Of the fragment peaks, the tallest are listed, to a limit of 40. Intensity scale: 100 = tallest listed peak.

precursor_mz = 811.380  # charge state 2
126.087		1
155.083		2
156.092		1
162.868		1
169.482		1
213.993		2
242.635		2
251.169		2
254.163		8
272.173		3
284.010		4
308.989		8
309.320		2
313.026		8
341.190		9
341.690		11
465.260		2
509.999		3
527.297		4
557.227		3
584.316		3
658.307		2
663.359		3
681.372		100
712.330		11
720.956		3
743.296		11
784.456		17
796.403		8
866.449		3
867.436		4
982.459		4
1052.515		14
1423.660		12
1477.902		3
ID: PTPSEQDADPGPASPR, 99%
Formula: C67H104N20O27; Share of listed intensity explained: 60%; Bonds covered: 8 of 15; Source protein: Zinc finger and SCAN domain-containing protein 1 (ZSCAN1, Q8NBB4); Residues: 17-32; Protein's organism: Homo sapiens; Order taken from the database: P1-T2, P3-Q6, P12-S14, P15-R16
Assigned peaks: 681.372 (y7) | 1423.660 (y14) | 712.330 (y14 2+) | 796.403 (y8) | 254.163 (y2-H2O) | 867.436 (y9) | 982.459 (y10) | 527.297 (y5) | 272.173 (y2) | 557.227 (internal PSEQD) | 584.316 (y6) | 663.359 (y7-H2O) | 155.083 (internal PG)

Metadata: The analysed material came from Homo sapiens. Ions fragmented via HCD.